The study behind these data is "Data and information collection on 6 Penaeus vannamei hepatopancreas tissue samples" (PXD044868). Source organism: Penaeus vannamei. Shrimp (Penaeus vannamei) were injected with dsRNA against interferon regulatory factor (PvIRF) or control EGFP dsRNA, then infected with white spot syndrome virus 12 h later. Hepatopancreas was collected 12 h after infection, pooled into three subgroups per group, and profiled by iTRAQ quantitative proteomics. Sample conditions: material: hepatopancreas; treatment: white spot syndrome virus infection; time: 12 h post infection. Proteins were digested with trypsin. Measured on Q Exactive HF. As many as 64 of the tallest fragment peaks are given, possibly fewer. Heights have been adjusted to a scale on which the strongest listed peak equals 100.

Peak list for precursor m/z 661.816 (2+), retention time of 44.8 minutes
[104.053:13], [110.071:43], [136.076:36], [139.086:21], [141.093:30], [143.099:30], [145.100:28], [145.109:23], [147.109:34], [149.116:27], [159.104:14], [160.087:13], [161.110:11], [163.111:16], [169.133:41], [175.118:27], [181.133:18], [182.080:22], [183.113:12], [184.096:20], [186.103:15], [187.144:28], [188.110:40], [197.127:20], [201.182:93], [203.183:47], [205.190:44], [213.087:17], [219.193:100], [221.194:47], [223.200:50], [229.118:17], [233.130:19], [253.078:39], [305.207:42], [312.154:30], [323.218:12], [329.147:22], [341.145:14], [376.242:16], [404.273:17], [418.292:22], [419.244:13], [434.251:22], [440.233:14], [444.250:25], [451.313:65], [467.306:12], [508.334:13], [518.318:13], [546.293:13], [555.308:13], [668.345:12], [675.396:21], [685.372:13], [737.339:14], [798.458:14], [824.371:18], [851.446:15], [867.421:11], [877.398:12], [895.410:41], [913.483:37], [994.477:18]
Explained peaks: 182.080 [y1+ +Y] | 329.147 [y2+ +F] | 434.251 [b1+ +[+304.2054]-E] | 737.339 [b4+ +MGD] | 824.371 [b5+ +S] | 895.410 [b6+ +A] | 994.477 [b7+ +V] | 877.398 [b6-H2O+] | 104.053 [immonium M] | 136.076 [immonium Y]
ID: [+304.2054]-EMGDSAVFY - good, 85%
Modifications: an iTRAQ 8-plex tag on the N-terminus | Chemical formula: C52[13C]7H87N12[15N]O19S | Calculated monoisotopic mass: 1321.6167 Da | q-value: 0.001 | Protein match: Adenylyl cyclase-associated protein (C7M84_004819, A0A3R7PMB6) | Position in protein: 209-217 | Protein's organism: Penaeus vannamei | Neutral mass: 1321.617 Da | Residues whose order the peaks leave open: M2-D4